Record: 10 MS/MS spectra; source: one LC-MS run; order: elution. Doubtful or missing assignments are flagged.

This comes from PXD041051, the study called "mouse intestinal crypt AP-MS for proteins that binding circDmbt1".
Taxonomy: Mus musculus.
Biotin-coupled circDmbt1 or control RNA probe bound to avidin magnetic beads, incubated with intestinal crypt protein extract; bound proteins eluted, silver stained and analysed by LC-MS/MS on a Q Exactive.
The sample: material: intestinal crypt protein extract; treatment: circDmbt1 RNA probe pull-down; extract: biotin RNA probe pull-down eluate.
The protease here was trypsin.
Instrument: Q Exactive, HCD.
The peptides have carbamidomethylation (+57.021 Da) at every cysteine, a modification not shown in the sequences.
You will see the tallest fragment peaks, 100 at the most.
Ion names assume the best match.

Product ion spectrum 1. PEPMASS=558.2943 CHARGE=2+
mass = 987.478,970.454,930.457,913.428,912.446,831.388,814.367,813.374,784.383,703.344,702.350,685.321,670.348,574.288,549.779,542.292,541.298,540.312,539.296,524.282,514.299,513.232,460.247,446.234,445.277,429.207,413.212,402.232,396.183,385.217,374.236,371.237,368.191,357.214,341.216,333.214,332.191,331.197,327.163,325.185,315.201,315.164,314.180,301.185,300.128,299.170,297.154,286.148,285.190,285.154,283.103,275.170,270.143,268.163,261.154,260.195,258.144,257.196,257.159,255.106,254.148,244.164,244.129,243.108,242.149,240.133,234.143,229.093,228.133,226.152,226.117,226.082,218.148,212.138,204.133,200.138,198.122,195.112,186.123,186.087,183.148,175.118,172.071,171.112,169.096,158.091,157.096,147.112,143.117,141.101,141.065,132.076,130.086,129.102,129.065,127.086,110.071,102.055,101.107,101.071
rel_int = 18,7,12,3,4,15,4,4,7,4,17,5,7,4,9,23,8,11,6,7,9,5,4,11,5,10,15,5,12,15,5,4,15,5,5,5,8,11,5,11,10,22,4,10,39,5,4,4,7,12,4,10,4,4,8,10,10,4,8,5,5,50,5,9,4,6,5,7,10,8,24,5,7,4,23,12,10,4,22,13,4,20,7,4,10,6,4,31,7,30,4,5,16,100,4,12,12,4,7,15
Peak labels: y1 +K = 147.11, y2 +G = 204.13, y3 +Q = 332.19, y4 +N = 446.23, y5 +Q = 574.29, y7 +GA = 702.35, y8 +E = 831.39, y9 +V = 930.46, y10 +G = 987.48, b2 +KG = 186.12, b3 +V = 285.19, b6 +EGA = 542.29, b7 +Q = 670.35, b8 +N = 784.38, b9 +Q = 912.45, y1-H2O = 129.10, y1-NH3 = 130.09, y3-H2O = 314.18, y3-NH3 = 315.16, y4-NH3 = 429.21, y7-NH3 = 685.32, y8-H2O = 813.37, y8-NH3 = 814.37, y9-NH3 = 913.43, y10-NH3 = 970.45, b2-NH3 = 169.10, b3-NH3 = 268.16, b6-H2O = 524.28, b7-NH3^2 = 327.16, a1 = 101.11, a3 = 257.20, a6 = 514.30, prec-NH3^2 = 549.78, internal NQG = 300.13, imm(Q) = 101.07, imm(E) = 102.06
Top candidate: KGVEGAQNQGK (firm, 99%)
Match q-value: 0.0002
Protein match: Ribosome-binding protein 1 (Rrbp1, Q99PL5)
Measured neutral mass: 1114.574 Da
Stretches of unproven order: G5-A6

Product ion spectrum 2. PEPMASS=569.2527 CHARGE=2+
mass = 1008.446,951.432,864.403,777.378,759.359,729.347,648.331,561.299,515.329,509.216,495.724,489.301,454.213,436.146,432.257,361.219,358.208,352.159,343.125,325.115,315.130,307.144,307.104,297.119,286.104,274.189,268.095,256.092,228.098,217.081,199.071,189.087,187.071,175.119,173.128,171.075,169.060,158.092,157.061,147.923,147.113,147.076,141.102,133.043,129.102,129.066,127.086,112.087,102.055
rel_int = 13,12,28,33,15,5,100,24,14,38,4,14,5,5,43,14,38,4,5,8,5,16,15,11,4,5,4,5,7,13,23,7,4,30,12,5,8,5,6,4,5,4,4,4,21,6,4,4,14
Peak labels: y1 +R = 175.12, y2 +V = 274.19, y3 +S = 361.22, y4 +A = 432.26, y5 +E = 561.30, y6 +S = 648.33, y7 +E = 777.38, y8 +S = 864.40, y9 +S = 951.43, y10 +G = 1008.45, b2 +EG = 187.07, y1-NH3 = 158.09, y7-H2O = 759.36, y10-H2O^2 = 495.72, b2-H2O = 169.06, b3-H2O = 256.09, b4-H2O = 343.13, a1 = 102.06, internal SE-CO = 189.09, internal SE-H2O = 199.07, internal SE = 217.08, imm(R-NH3) = 112.09
Top candidate: EGSSESEASVR (firm, 99%)
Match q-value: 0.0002
Protein match: Cingulin (Cgn, P59242)
Measured neutral mass: 1136.491 Da
Stretches of unproven order: none

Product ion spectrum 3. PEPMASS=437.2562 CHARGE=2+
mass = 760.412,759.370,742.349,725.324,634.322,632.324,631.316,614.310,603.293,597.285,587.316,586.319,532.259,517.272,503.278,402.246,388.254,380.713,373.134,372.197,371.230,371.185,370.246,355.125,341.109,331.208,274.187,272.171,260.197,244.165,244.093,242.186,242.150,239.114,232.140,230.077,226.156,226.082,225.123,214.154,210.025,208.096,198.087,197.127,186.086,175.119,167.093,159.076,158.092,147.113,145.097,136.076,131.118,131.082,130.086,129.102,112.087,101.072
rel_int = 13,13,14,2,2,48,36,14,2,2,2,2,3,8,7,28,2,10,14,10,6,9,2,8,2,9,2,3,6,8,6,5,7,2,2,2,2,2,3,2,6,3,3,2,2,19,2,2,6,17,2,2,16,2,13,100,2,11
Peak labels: y1 +K = 147.11, y2 +I = 260.20, y3 +Q = 388.25, y4 +D = 503.28, y5 +E = 632.32, y6 +K = 760.41, y6^2 = 380.71, b2 +LK = 242.19, b3 +E = 371.23, b5 +DQ = 614.31, y1-H2O = 129.10, y1-NH3 = 130.09, y3-H2O = 370.25, y6-NH3^2 = 372.20, b5-NH3 = 597.29, a5 = 586.32, internal EDQ-H2O = 355.13, internal EDQ = 373.13, imm(Q) = 101.07
Top candidate: LKEDQIK (firm, 99%)
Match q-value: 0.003
Protein match: Hexokinase HKDC1 (Hkdc1, Q91W97)
Measured neutral mass: 872.498 Da
Stretches of unproven order: none
Further peaks fit a co-eluting peptide: IQNDAGVR (2+), giving y1 = 175.12, b2 = 242.15, y2 = 274.19, y3 = 331.21, y4 = 402.25, y5 = 517.27, y6 = 631.32, y7 = 759.37

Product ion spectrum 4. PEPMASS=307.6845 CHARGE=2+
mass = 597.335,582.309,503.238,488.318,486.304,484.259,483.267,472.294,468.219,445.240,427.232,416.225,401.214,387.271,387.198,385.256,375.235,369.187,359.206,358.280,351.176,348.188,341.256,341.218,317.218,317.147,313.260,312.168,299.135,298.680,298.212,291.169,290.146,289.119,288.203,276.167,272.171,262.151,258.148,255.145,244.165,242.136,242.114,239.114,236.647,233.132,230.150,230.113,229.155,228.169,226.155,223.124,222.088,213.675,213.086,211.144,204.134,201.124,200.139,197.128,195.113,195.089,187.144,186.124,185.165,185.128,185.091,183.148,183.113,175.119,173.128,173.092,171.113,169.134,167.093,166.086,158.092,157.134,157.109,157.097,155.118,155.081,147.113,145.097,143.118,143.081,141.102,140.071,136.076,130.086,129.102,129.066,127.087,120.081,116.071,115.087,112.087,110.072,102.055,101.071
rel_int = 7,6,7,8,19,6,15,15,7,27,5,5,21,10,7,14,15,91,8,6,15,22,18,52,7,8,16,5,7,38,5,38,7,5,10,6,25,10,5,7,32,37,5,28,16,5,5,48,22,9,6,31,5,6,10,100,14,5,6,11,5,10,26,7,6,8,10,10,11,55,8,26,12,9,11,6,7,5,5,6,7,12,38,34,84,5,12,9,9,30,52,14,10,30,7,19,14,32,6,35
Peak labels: none
Top candidate: unidentified
Measured neutral mass: 613.354 Da

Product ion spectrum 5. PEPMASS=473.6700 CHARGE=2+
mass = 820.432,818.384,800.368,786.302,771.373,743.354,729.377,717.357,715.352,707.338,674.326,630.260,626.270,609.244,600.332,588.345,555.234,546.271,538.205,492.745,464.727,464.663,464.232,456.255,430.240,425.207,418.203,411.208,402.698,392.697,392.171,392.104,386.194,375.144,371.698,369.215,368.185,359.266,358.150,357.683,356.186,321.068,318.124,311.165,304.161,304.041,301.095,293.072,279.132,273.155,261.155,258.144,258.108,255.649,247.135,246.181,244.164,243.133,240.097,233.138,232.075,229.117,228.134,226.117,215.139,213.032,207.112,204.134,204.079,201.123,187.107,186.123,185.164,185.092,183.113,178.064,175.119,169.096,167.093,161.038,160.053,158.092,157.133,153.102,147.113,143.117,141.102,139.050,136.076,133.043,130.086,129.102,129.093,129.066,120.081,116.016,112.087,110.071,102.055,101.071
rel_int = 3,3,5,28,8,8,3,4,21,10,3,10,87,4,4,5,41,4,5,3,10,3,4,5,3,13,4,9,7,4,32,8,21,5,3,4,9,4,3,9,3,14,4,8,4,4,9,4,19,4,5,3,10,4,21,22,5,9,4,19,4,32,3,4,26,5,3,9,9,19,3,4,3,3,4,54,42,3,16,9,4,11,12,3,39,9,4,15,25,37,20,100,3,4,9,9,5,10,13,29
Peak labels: y1 +R = 175.12, y3 +GC = 392.17, y4 +Y = 555.23, y5 +A = 626.27, y6 +C = 786.30, b2 +CC = 321.07, b3 +A = 392.10, y1-NH3 = 158.09, y2-NH3 = 318.12, y3-NH3 = 375.14, y4-NH3 = 538.21, y5-NH3 = 609.24, a1 = 133.04, a2 = 293.07, prec-H2O^2 = 464.66, imm(R-NH3) = 112.09, imm(Y) = 136.08
Top candidate: CCAYGCR (firm, 98%)
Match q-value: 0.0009
Measured neutral mass: 945.325 Da
Stretches of unproven order: G5-C6

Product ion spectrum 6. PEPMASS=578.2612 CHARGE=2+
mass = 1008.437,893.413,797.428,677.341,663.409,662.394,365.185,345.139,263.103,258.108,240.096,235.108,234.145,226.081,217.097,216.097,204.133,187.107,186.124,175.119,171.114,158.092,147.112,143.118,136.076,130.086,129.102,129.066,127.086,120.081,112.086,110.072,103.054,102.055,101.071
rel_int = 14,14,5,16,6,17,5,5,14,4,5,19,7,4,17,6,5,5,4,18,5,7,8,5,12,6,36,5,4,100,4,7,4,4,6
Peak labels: y1 +K = 147.11, y2 +S = 234.15, y6 = 677.34, y8 +DT = 893.41, y9 +D = 1008.44, b2 +FD = 263.10, y1-H2O = 129.10, y1-NH3 = 130.09, a2 = 235.11, internal VS = 187.11, internal SQ = 216.10, internal QE-H2O = 240.10, internal QE = 258.11, internal SQE = 345.14, imm(Q) = 101.07, imm(E) = 102.06, imm(F) = 120.08
Top candidate: FDDTSQEVSK (firm, 99%)
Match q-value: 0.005
Protein match: Uveal autoantigen with coiled-coil domains and ankyrin repeats (Uaca, Q8CGB3)
Measured neutral mass: 1154.508 Da
Stretches of unproven order: D3-T4, S5-V8

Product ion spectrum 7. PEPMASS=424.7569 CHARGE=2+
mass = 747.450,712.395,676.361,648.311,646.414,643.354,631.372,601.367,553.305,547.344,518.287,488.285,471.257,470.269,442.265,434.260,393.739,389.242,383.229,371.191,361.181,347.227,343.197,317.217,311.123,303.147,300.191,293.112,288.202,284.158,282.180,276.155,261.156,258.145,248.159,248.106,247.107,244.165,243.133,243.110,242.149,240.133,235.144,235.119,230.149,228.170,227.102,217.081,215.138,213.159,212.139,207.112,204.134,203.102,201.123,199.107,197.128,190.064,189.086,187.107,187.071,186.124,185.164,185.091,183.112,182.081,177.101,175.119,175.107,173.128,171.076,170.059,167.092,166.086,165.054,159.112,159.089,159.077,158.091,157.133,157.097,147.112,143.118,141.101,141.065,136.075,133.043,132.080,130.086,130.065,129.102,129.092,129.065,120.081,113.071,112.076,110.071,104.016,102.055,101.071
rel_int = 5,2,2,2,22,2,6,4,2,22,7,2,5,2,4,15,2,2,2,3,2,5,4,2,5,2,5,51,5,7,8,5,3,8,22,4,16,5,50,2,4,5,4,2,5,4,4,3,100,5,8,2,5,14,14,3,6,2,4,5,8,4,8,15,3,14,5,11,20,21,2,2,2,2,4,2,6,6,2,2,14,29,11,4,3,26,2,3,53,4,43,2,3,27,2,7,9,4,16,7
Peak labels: y1 +K = 147.11, y2 +T = 248.16, y3 +V = 347.23, y4 +S = 434.26, y5 +L = 547.34, y6 +V = 646.41, b2 +TT = 203.10, y1-H2O = 129.10, y1-NH3 = 130.09, y2-H2O = 230.15, b2-H2O = 185.09, b3-H2O = 284.16, a2 = 175.11, internal VLS-H2O = 282.18, internal VLS = 300.19
Top candidate: TTVLSVTK (firm, 99%)
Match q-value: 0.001
Protein match: Dimethylaniline monooxygenase [N-oxide-forming] 4 (Fmo4, Q8VHG0)
Measured neutral mass: 847.499 Da
Stretches of unproven order: none

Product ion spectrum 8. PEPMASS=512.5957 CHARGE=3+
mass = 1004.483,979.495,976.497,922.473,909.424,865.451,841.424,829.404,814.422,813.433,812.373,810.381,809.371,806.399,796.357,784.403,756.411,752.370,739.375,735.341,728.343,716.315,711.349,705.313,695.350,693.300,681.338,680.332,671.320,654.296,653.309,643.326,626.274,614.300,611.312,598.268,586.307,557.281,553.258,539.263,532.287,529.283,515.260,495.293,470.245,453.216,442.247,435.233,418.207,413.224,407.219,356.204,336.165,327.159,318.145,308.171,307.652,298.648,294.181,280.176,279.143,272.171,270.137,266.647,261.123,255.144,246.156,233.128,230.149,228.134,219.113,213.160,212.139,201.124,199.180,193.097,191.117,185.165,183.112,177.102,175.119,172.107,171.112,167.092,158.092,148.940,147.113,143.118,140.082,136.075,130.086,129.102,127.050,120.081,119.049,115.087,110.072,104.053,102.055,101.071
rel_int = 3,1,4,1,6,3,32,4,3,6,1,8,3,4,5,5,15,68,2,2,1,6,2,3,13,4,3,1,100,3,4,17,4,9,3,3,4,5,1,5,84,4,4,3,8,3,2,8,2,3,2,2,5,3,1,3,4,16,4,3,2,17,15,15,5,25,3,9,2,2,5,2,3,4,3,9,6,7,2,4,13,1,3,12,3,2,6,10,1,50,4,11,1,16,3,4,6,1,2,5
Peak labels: y1 +R = 175.12, y6 = 752.37, y8 +VA = 922.47, y9 +G = 979.50, b4 = 557.28, b5 +G = 614.30, b7 +VA = 784.40, y1-NH3 = 158.09, y6-NH3 = 735.34, y7-NH3 = 806.40, b4-H2O = 539.26, b6-H2O = 695.35, a4 = 529.28, a7 = 756.41, internal GVA = 228.13, imm(M) = 104.05, imm(F) = 120.08, imm(Y) = 136.08
Top candidate: FYVFGVATTMMIR (fair, 80%)
Measured neutral mass: 1534.765 Da

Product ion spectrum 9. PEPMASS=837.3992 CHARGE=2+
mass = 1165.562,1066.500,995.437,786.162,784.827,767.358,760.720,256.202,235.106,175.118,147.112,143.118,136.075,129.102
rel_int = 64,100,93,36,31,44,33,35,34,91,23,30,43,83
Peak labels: y1 +R = 175.12, y6 = 767.36, y9 +ALD = 1066.50, y10 +V = 1165.56, internal AY = 235.11, imm(Y) = 136.08
Top candidate: KGCYVALDQEAYTR (good, 90%)
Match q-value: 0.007
Protein match: Long-chain fatty acid transport protein 4 (Slc27a4, Q91VE0)
Measured neutral mass: 1672.784 Da
Stretches of unproven order: K1-Y4, A6-D8, Q9-T13

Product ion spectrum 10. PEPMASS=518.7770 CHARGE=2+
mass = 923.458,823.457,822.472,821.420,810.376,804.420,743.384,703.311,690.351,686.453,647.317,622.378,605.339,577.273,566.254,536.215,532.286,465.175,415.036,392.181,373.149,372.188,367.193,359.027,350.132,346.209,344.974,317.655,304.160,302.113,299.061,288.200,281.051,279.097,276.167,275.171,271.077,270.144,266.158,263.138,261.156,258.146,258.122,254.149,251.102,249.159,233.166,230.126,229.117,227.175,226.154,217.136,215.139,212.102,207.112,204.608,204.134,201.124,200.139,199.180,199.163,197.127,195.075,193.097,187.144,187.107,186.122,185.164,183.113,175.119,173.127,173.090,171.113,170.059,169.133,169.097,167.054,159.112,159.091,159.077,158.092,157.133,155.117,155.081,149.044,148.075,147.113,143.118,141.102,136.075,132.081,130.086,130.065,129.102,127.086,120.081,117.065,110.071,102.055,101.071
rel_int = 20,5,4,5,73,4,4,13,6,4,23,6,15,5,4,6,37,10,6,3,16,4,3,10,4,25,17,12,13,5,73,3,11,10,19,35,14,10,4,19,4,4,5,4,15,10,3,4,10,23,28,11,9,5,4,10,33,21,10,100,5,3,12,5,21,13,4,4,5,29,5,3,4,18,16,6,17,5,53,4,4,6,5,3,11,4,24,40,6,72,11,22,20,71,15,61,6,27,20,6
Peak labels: y1 +K = 147.11, y2 +G = 204.13, y3 +A = 275.17, y4 +A = 346.21, y5 +W = 532.29, y6 +D = 647.32, y7 +Y = 810.38, y8 +L = 923.46, b2 +IL = 227.18, y1-H2O = 129.10, y1-NH3 = 130.09, y2-H2O = 186.12, y2-NH3 = 187.11, y3-NH3 = 258.15, a2 = 199.18, internal DWA = 373.15, internal LYD = 392.18, internal YDW = 465.18, internal YDWA = 536.22, imm(Y) = 136.08, imm(W) = 159.09
Top candidate: ILYDWAAGK (firm, 99%)
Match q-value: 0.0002
Protein match: NACHT, LRR and PYD domains-containing protein 6 (Nlrp6, Q91WS2)
Measured neutral mass: 1035.539 Da
Stretches of unproven order: none